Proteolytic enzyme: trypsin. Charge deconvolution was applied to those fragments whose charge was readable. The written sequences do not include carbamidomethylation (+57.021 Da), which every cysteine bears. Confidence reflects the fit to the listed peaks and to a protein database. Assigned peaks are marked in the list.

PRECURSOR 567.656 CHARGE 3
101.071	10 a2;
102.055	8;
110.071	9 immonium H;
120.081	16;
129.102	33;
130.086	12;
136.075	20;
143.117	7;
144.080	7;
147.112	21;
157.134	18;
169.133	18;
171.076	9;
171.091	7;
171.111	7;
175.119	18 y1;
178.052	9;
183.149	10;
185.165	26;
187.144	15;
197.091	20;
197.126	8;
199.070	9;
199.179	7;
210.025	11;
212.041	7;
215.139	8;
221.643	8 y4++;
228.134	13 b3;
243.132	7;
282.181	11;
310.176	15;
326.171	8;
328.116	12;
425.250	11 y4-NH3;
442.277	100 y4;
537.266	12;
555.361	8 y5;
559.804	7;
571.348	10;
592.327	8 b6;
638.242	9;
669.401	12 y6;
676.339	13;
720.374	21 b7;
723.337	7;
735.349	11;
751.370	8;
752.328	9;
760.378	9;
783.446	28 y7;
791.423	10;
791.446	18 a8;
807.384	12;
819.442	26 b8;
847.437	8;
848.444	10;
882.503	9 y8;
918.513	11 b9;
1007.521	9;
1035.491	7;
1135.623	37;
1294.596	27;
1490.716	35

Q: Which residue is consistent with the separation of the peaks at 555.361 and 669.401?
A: Here the gap is 114.040, a match for asparagine (N) with its residue mass of 114.043.

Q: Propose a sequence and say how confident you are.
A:
1. AGVVQHQVVNNLPLGR: 99%

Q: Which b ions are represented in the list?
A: b3, b6, b7, b8 and b9.

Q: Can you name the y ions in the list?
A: y1, y4, y5, y6, y7 and y8.